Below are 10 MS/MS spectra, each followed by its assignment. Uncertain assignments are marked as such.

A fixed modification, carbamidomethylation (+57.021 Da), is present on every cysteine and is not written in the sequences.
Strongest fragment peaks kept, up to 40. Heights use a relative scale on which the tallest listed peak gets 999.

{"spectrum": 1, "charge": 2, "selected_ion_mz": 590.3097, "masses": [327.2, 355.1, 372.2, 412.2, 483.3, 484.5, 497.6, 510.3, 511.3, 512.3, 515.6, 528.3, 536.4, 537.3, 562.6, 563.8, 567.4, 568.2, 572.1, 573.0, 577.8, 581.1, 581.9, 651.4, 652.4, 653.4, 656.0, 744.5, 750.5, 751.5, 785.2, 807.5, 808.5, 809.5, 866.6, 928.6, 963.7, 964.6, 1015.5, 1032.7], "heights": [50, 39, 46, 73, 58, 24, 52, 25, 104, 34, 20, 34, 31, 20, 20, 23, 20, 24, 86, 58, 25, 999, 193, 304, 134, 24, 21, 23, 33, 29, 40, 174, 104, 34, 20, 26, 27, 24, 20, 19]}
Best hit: QSGVGVGGYQVK picked at isotope +1, probability 99%
Fragment matches: b4-NH3 at 355.1, b4 at 372.2, b5-NH3 at 412.2, b6-H2O at 510.3, b6-NH3 at 511.3, b6-NH3 13C at 512.3, b6 at 528.3, b7-H2O at 567.4, b7-NH3 at 568.2, parent-H2O²⁺ at 581.1, y6 at 651.4, y6 13C at 652.4, y7 at 750.5, y8 at 807.5, y8 13C at 808.5, y10 at 963.7, b11-NH3 at 1015.5

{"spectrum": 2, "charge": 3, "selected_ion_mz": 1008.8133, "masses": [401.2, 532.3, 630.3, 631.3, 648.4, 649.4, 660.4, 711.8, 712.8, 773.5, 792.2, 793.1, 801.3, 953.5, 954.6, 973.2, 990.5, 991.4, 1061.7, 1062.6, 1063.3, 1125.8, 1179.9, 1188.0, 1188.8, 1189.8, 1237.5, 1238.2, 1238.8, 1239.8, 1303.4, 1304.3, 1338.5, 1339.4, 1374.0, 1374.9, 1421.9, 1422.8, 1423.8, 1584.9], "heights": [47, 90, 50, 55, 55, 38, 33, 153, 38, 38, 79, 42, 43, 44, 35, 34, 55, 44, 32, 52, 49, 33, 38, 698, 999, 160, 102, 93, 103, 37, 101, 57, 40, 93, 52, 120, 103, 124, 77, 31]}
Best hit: QFAAMVPPQ[Deamidated]HAGFFAPCDYLLQAAASGR picked at isotope +2, probability 90%
Fragment matches: b4-NH3 at 401.2, y6 at 532.3, b6-H2O at 630.3, b6-NH3 at 631.3, b6 at 648.4, y7 at 660.4, y13²⁺ at 711.8, y8 at 773.5, b15²⁺ at 801.3, b9-H2O at 953.5, b20²⁺ at 1125.8, y22²⁺ at 1188.0, y24²⁺ at 1303.4, y13 at 1421.9

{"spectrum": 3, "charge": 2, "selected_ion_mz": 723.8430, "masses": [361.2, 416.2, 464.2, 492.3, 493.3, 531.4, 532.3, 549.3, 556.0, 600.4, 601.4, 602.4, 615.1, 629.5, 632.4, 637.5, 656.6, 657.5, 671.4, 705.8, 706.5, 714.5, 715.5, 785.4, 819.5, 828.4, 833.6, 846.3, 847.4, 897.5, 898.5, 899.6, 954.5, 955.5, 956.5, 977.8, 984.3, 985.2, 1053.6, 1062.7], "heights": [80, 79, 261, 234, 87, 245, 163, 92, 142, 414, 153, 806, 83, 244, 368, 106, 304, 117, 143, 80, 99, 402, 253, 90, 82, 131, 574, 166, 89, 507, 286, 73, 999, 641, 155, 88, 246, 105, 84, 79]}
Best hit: MGFGVGPEAPAEQR picked at isotope +1, probability 99%
Fragment matches: a5 at 464.2, b5 at 492.3, b5 13C at 493.3, b6 at 549.3, y11²⁺ at 556.0, y5 at 600.4, y5 13C at 601.4, y12²⁺ at 629.5, y6 at 671.4, parent-H2O²⁺ at 714.5, b9-H2O at 828.4, b9 at 846.3, b9 13C at 847.4, y8 at 897.5, y8 13C at 898.5, y9 at 954.5, y9 13C at 955.5, y10 at 1053.6

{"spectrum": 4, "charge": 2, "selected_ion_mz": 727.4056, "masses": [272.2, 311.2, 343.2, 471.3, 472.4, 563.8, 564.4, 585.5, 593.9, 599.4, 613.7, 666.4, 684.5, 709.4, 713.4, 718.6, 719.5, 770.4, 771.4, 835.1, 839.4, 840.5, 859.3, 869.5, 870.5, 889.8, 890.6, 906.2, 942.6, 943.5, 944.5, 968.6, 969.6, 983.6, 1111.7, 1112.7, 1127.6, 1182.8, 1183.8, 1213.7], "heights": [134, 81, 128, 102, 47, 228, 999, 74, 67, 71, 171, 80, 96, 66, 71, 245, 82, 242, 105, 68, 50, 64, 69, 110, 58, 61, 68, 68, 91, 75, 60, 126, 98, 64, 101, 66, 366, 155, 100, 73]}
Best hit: VLSSVVVGNGAGAAPR, probability 99%
Fragment matches: y2 at 272.2, y3 at 343.2, y5 at 471.3, b6 at 585.5, y7 at 599.4, b7-H2O at 666.4, b7 at 684.5, y8 at 713.4, parent-H2O²⁺ at 718.6, y9 at 770.4, y9 13C at 771.4, y10 at 869.5, y10 13C at 870.5, y11 at 968.6, y11 13C at 969.6, b11 at 983.6, b13 at 1111.7, b13 13C at 1112.7, b14 at 1182.8, b14 13C at 1183.8

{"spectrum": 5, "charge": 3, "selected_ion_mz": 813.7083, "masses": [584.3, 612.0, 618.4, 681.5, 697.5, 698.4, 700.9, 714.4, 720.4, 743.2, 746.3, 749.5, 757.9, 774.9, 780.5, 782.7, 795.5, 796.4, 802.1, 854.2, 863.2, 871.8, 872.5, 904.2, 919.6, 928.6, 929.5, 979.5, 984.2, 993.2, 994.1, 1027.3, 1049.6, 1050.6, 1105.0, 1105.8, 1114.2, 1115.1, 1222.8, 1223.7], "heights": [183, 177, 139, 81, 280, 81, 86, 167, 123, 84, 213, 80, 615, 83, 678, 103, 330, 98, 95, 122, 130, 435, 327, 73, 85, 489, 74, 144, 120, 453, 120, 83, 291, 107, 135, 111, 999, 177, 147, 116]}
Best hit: IVELEILDSDNDNN[Deamidated]HVGVDGDR, probability 35%; alternatively IVELEILDSDN[Deamidated]DNNHVGVDGDR, probability 25%; alternatively IVELEILDSDNDN[Deamidated]NHVGVDGDR, probability 25%
The doubt is over which residue is modified.
Fragment matches, assuming the first: b5 at 584.3, y6 at 618.4, b6 at 697.5, b6 13C at 698.4, y13²⁺ at 714.4, y20³⁺ at 743.2, y14²⁺ at 757.9, y8 at 854.2, y16²⁺ at 871.8, y17²⁺ at 928.6, y18²⁺ at 993.2, y19²⁺ at 1049.6, y20²⁺ at 1114.2

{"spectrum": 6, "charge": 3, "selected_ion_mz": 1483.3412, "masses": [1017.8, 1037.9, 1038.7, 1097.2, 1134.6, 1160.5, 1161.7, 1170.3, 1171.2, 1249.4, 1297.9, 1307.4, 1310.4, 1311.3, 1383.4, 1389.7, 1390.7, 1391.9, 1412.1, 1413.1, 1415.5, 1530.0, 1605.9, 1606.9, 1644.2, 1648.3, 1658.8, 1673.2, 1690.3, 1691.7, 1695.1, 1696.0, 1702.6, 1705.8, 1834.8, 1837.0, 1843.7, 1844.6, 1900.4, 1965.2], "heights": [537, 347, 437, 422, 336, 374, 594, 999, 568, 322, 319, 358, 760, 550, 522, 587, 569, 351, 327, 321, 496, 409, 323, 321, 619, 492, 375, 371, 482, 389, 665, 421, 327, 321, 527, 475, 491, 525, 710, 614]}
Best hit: WLHSHLYQSPLSNN[Deamidated]QEVSAFGTDTQTDGGDNWVLEWEGK picked at isotope +1, probability 35%; alternatively WLHSHLYQSPLSN[Deamidated]NQEVSAFGTDTQTDGGDNWVLEWEGK picked at isotope +1, probability 35%; alternatively WLHSHLYQSPLSNNQ[Deamidated]EVSAFGTDTQTDGGDNWVLEWEGK picked at isotope +1, probability 10%; alternatively WLHSHLYQSPLSNNQEVSAFGTDTQTDGGDNWVLEWEGK picked at isotope +2, probability 5%
Either deamidation, or the instrument picked a heavier isotope.
Fragment matches, assuming the first: b19²⁺ at 1097.2, b31³⁺ or b9-H2O at 1134.6, y9 at 1160.5, b10 or b22²⁺ at 1249.4, b23²⁺ at 1307.4, b35³⁺ at 1310.4, y37³⁺ at 1383.4, y12 at 1389.7, y12 13C at 1390.7, b27²⁺ at 1530.0, y14 at 1605.9, y14 13C at 1606.9, b30²⁺ at 1644.2, y30²⁺ at 1648.3, y31²⁺ at 1691.7, y16 at 1834.8, b33²⁺ at 1843.7, b34²⁺ at 1900.4, b35²⁺ at 1965.2

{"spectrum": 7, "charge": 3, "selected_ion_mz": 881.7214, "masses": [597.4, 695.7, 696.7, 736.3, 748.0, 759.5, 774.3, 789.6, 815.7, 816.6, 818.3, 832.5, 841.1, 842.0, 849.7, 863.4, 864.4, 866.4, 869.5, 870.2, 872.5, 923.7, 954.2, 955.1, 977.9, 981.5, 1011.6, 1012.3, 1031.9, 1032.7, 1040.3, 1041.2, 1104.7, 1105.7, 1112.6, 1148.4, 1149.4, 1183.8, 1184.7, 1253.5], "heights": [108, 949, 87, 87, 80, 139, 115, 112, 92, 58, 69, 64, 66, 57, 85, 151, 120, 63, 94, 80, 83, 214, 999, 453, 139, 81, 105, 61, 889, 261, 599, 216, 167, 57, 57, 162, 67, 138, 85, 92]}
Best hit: EFASEGDPEYQPPRNPDCPPSPR picked at isotope +1, probability 90%
Fragment matches: y12²⁺ at 695.7, b7 at 736.3, y13²⁺ at 759.5, y21³⁺ at 789.6, y14²⁺ at 841.1, y16²⁺ at 954.2, y17²⁺ at 1011.6, y18²⁺ at 1040.3, y19²⁺ at 1104.7, y20²⁺ at 1148.4, y21²⁺ at 1183.8, b11 at 1253.5

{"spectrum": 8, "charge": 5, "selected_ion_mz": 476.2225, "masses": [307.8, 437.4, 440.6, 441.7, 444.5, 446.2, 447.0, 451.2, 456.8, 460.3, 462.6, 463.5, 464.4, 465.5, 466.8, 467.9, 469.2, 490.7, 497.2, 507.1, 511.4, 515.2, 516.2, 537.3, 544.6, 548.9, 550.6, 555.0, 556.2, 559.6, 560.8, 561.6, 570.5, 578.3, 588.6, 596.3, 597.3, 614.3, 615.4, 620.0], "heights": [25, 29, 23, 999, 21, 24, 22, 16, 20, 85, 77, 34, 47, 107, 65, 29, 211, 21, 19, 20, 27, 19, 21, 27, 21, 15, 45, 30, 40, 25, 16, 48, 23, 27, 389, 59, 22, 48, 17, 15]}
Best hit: AASSTPVPGGGGSSSGAYHGHGGAGHR picked at isotope +1, probability 50%
Fragment matches: b11²⁺ at 441.7, y20³⁺ at 588.6, b7 at 614.3, b7 13C at 615.4

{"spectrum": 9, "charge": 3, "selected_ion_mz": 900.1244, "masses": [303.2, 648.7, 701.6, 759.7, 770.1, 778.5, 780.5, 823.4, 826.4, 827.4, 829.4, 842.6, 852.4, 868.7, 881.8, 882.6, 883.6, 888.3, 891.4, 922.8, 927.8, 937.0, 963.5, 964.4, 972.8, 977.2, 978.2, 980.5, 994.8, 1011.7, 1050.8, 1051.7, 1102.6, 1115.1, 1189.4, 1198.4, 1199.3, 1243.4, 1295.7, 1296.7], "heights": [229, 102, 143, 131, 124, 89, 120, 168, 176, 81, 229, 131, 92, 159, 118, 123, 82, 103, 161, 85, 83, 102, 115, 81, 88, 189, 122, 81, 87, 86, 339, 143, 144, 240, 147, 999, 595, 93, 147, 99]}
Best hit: VLEQKFGIVKGTMTTTHSYTGDQR picked at isotope +1, probability 85%
Fragment matches: y2 at 303.2, y14²⁺ at 778.5, y7 at 826.4, y7 13C at 827.4, y22³⁺ at 829.4, y15²⁺ at 842.6, b17²⁺ at 937.0, y8 at 963.5, y8 13C at 964.4, y18²⁺ at 977.2, b18²⁺ at 980.5, y19²⁺ at 1050.8, b22²⁺ at 1198.4, y22²⁺ at 1243.4

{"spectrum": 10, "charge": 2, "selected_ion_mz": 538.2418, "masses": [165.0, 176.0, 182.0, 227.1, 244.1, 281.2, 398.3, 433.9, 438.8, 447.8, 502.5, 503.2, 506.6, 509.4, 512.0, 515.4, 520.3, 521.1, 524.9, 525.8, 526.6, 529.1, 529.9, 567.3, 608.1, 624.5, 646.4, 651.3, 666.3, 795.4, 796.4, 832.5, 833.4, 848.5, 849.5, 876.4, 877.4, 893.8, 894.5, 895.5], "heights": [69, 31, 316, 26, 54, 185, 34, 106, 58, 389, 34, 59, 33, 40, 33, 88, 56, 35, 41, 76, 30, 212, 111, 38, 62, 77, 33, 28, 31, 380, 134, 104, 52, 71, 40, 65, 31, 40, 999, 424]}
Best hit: N[Deamidated]QWHVEVY, probability 60%; alternatively NQ[Deamidated]WHVEVY, probability 40%
The doubt is over which residue is modified.
Fragment matches, assuming the first: y1 at 182.0, b2-NH3 at 227.1, b2 at 244.1, y2 at 281.2, b7²⁺ at 447.8, y4 at 509.4, parent-H2O²⁺ at 529.1, b4 at 567.3, y5 at 646.4, b5 at 666.3, b6 at 795.4, b6 13C at 796.4, y6 at 832.5, y6 13C at 833.4, b7-H2O at 876.4, b7 at 894.5, b7 13C at 895.5

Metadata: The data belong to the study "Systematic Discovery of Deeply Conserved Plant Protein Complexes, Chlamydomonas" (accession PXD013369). Biological source: Chlamydomonas reinhardtii. Sample details: run type: fraction series; strain: UTEX 2337 (cell wall-less); material: whole cells; extract: nuclear extract (CelLytic PN kit); method: size exclusion fractionation (BioSep-SEC-s4000), Orbitrap Fusion; fraction: 34. Digest: trypsin. Fragment masses are of low resolution, good to about 0.5 m/z.